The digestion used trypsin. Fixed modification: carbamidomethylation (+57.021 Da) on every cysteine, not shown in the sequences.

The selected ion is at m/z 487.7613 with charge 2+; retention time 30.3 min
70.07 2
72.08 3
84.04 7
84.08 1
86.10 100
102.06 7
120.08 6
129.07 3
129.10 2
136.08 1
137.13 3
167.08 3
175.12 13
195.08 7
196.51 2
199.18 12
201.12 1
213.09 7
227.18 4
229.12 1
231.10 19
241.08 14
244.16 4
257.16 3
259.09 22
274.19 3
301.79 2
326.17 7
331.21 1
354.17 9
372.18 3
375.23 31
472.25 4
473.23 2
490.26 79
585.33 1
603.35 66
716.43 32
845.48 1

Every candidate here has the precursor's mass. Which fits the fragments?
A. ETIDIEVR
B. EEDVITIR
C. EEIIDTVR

C. Count the b and y ions that match: 4 for A, 4 for B and 8 for C.

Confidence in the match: almost certain
Fragment matches: 86.10 imm(L/I), 490.26 y4, 603.35 y5, 716.43 y6, 375.23 y3, 259.09 b2, 231.10 a2, 241.08 b2-H2O, 175.12 y1, 199.18 int(II-CO), 354.17 b3-H2O, 102.06 a1, 84.04 imm(E-H2O), 472.25 y4-H2O, 227.18 int(II), 372.18 b3, 72.08 imm(V), 274.19 y2, 257.16 y2-NH3, 473.23 y4-NH3, 585.33 y5-H2O, 201.12 int(TV), 229.12 int(ID)